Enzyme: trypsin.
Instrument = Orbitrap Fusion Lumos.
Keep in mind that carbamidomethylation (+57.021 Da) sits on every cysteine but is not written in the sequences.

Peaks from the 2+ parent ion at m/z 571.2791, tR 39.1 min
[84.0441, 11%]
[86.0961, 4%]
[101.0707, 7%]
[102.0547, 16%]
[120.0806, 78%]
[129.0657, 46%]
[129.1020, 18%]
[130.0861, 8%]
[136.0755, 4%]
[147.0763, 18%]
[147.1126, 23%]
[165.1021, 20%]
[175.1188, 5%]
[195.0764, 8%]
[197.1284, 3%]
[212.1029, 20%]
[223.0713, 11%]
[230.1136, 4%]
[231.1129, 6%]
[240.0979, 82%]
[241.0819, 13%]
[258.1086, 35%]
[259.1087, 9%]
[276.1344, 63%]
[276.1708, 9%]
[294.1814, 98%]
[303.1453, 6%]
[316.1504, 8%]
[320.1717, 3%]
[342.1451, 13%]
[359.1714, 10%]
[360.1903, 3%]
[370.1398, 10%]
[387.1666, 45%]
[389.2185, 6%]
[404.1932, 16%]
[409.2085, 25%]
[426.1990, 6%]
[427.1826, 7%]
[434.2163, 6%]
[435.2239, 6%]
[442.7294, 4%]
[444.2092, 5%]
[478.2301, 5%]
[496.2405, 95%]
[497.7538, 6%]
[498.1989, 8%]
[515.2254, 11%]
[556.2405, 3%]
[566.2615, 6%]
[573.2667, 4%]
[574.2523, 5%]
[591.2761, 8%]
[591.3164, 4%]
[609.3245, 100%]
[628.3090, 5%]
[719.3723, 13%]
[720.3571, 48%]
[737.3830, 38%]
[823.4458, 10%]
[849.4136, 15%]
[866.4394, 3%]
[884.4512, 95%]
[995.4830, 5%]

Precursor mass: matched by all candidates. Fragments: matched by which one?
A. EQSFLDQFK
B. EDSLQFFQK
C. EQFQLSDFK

C, which is EQFQLSDFK. Matched b and y ions per candidate: 5 for A, 1 for B and 9 for C.

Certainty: 99%
Matched peaks: 84.0441 = Imm-E-H2O, 86.0961 = Imm-L/I, 101.0707 = Imm-Q, 102.0547 = a1, 120.0806 = Imm-F, 129.1020 = y1-H2O, 130.0861 = y1-NH3, 147.1126 = y1, 230.1136 = a2, 240.0979 = b2-H2O, 241.0819 = b2-NH3, 258.1086 = b2, 276.1344 = internal QF, 276.1708 = y2-H2O, 294.1814 = y2, 316.1504 = internal LSD, 360.1903 = y6-H2O++, 387.1666 = b3-H2O, 389.2185 = internal FQL, 404.1932 = internal QFQ, 409.2085 = y3, 434.2163 = y7-NH3++, 442.7294 = y7++, 444.2092 = internal QLSD, 478.2301 = y4-H2O, 496.2405 = y4, 497.7538 = y8-H2O++, 515.2254 = b4-H2O, 591.3164 = y5-H2O, 609.3245 = y5, 628.3090 = b5-H2O, 719.3723 = y6-H2O, 720.3571 = y6-NH3, 737.3830 = y6, 866.4394 = y7-H2O, 884.4512 = y7, 995.4830 = y8-NH3